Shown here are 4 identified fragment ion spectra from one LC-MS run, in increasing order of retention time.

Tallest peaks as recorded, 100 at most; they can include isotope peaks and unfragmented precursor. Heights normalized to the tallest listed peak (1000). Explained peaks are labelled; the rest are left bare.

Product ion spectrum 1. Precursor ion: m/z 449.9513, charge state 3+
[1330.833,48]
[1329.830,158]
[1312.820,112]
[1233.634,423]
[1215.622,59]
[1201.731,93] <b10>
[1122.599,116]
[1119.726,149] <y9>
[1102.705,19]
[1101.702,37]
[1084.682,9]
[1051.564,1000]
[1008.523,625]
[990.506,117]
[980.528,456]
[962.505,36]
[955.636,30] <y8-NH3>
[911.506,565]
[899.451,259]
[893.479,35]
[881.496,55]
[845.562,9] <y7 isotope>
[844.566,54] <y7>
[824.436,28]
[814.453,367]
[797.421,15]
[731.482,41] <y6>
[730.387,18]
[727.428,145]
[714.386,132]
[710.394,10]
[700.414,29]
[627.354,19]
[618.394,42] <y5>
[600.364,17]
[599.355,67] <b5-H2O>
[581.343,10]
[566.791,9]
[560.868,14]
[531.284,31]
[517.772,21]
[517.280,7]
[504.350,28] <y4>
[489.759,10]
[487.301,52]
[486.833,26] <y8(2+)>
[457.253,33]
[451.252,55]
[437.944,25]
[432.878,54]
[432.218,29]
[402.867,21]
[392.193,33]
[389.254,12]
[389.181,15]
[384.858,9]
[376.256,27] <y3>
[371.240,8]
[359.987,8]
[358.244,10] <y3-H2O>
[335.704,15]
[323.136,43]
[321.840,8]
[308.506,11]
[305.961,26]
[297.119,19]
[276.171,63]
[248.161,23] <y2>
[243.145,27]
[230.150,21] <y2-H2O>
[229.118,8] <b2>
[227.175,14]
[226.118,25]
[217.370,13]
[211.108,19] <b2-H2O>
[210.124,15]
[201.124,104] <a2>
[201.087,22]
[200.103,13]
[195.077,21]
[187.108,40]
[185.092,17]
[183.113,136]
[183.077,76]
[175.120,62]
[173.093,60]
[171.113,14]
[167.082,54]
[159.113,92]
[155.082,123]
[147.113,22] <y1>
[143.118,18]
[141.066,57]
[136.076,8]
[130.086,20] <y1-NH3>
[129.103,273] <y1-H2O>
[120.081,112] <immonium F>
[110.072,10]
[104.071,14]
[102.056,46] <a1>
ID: EVFKILNKKTK, 90%

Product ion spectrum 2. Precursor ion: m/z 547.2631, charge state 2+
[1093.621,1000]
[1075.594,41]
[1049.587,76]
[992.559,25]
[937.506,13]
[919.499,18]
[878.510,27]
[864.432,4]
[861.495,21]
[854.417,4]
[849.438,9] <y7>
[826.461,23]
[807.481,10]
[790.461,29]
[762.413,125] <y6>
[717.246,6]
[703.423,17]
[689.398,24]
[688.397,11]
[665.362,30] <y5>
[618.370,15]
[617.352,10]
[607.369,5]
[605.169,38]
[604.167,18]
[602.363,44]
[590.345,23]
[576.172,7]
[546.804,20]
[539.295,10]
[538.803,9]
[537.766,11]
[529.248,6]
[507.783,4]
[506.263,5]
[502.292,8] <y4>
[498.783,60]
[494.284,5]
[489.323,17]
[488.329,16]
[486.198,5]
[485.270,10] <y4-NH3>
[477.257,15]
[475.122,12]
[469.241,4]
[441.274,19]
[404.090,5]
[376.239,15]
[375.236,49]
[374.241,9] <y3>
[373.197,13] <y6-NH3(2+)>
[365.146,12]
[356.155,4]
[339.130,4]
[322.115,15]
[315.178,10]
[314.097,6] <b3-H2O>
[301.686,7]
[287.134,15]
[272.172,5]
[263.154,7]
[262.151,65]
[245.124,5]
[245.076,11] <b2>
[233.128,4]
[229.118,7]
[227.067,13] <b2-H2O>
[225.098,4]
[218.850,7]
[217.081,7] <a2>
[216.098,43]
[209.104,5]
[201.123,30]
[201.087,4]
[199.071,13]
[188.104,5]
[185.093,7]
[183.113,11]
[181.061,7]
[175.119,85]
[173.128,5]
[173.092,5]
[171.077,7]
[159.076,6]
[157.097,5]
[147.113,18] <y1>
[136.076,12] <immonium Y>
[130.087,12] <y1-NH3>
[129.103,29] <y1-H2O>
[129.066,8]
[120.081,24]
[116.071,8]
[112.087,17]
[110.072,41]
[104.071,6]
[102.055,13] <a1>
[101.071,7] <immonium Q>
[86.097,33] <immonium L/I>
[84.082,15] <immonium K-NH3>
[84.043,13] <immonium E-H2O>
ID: EDSPYQNIK, 90%

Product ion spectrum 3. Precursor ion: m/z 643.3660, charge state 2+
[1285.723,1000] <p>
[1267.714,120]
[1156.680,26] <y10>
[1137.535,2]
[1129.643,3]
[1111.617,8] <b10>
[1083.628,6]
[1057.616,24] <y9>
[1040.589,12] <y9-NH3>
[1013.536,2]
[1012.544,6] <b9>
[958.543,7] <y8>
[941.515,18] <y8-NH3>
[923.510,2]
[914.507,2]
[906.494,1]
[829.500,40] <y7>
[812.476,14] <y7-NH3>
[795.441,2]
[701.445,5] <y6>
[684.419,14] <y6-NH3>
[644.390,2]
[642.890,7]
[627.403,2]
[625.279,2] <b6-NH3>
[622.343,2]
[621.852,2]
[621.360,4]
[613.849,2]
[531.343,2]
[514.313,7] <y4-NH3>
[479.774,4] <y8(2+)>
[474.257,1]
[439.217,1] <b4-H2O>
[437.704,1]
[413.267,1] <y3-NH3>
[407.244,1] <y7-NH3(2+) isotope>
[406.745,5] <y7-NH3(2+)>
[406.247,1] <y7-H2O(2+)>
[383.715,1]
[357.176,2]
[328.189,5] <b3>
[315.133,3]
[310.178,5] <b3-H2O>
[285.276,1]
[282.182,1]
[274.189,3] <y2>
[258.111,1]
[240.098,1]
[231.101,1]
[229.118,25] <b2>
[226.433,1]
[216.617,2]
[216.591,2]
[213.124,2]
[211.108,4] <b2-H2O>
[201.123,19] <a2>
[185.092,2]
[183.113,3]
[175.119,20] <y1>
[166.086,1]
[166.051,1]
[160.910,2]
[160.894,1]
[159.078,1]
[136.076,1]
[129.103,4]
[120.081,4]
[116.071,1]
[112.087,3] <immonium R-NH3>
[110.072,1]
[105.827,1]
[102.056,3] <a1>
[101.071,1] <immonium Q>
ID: EVVEQGITRVR, 90%

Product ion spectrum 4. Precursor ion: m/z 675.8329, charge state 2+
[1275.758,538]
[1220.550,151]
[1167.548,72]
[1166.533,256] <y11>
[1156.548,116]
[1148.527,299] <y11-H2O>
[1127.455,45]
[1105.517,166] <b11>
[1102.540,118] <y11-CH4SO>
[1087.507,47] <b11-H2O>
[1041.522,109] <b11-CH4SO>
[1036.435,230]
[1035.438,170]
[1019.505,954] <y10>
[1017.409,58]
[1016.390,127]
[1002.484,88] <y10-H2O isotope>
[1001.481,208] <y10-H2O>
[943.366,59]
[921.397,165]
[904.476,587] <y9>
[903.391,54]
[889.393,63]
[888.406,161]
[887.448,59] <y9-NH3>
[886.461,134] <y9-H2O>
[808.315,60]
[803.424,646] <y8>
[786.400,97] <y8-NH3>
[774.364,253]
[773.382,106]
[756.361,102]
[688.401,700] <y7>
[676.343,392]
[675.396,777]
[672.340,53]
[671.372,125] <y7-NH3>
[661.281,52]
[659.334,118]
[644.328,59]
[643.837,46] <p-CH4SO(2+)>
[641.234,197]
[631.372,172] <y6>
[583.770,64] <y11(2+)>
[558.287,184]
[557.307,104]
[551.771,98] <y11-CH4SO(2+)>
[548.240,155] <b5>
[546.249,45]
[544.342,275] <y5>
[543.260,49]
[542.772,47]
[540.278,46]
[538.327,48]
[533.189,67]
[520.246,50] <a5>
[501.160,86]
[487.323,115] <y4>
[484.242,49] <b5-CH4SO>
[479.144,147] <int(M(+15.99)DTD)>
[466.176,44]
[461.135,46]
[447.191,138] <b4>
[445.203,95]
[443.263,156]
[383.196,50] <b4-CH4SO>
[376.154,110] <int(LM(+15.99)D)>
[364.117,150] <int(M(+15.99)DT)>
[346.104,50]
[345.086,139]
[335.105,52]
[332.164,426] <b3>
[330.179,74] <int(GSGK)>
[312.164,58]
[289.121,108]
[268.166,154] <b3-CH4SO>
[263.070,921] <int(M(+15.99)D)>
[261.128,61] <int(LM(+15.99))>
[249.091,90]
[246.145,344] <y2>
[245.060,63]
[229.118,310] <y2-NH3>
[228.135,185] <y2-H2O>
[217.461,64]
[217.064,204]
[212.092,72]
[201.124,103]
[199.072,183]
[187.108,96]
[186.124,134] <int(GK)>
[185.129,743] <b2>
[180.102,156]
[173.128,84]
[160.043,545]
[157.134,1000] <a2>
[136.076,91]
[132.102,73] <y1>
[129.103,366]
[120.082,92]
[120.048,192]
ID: ALM(+15.99)DTDGSGKLNL, 99%

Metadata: Organism of origin: Homo sapiens. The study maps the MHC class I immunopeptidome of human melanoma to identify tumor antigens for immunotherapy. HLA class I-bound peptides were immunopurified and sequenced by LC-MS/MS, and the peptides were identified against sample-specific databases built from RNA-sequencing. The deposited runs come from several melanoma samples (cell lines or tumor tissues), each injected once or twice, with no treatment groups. Recorded for this sample: extract: MHC class I immunoprecipitated peptides. Peptides analyzed as is, no protease digest. Acquisition instrument: orbitrap.